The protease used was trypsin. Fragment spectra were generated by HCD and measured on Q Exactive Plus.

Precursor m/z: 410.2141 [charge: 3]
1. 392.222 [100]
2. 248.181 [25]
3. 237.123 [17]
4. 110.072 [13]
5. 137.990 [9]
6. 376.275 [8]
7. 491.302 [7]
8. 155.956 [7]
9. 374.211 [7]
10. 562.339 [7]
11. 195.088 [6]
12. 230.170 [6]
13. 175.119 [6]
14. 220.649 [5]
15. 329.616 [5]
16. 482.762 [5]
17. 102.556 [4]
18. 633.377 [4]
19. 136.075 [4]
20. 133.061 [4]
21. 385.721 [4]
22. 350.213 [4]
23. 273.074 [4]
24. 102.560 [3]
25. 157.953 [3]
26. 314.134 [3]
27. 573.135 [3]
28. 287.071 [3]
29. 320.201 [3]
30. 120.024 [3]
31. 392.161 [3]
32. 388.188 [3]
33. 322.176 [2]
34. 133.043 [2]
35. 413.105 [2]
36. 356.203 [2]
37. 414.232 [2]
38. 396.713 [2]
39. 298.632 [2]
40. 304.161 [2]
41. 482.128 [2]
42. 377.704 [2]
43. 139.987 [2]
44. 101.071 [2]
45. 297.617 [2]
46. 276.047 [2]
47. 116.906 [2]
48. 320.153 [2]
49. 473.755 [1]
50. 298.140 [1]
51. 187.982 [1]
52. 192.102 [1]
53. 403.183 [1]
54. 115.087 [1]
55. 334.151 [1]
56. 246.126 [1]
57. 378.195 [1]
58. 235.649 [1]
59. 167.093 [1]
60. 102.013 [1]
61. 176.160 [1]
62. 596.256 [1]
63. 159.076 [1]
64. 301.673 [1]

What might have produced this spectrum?
1. TYHGHAADK[TMT6plex] [99%]

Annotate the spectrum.
110.07 -> immonium H; 136.08 -> immonium Y; 230.17 -> cleaved tag; 237.12 -> a2; 298.63 -> b5^2; 322.18 -> y7^3; 334.15 -> b6^2; 376.28 -> y1; 385.72 -> y5^2; 403.18 -> int HGHA; 414.23 -> y6^2; 473.76 -> y7-H2O^2; 482.76 -> y7^2; 491.30 -> y2; 562.34 -> y3; 596.26 -> b5; 633.38 -> y4